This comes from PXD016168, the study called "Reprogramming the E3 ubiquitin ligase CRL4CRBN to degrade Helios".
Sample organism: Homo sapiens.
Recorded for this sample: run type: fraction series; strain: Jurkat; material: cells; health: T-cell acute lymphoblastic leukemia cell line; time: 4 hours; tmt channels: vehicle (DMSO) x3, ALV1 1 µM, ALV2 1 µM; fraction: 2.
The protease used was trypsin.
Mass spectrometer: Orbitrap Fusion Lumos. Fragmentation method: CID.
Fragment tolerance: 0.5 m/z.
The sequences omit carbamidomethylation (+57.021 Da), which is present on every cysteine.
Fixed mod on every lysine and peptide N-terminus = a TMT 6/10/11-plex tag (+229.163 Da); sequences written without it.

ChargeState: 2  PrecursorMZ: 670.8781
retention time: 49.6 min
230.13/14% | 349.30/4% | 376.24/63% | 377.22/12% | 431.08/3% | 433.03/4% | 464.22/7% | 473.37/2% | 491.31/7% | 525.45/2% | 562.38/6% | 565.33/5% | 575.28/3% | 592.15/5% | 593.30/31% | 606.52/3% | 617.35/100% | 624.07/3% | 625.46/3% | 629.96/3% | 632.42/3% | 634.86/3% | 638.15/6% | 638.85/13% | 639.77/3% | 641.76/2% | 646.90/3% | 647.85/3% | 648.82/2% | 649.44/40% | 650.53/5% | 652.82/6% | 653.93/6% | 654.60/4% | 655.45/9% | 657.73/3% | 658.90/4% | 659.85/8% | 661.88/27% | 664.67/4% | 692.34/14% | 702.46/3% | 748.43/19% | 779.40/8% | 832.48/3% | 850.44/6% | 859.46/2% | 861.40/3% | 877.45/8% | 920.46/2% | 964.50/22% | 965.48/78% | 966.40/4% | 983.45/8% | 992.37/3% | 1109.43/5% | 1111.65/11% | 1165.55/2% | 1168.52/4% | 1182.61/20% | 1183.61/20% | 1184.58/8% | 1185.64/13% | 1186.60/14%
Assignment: FSEVSADK, 99%
Calculated mass: 1339.7389 Da
Matched intensity: 53%
Cleavages seen: 7 of 7
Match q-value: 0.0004
From protein: DNA (cytosine-5)-methyltransferase 3B (DNMT3B, Q9UBC3)
Residues whose order the peaks leave open: none
Peak identities: {"a1": 349.30, "y1": 376.24, "b1": 377.22, "b2": 464.22, "y2-H2O": 473.37, "y2": 491.31, "y3": 562.38, "a3": 565.33, "b3-H2O": 575.28, "b3": 593.30, "y4-NH3": 632.42, "y4": 649.44, "y4 13C": 650.53, "precursor-H2O^2+": 661.88, "b4": 692.34, "y5": 748.43, "b5": 779.40, "b6-H2O": 832.48, "b6": 850.44, "y6-H2O": 859.46, "y6": 877.45, "y7": 964.50, "b7": 965.48, "b7 13C": 966.40}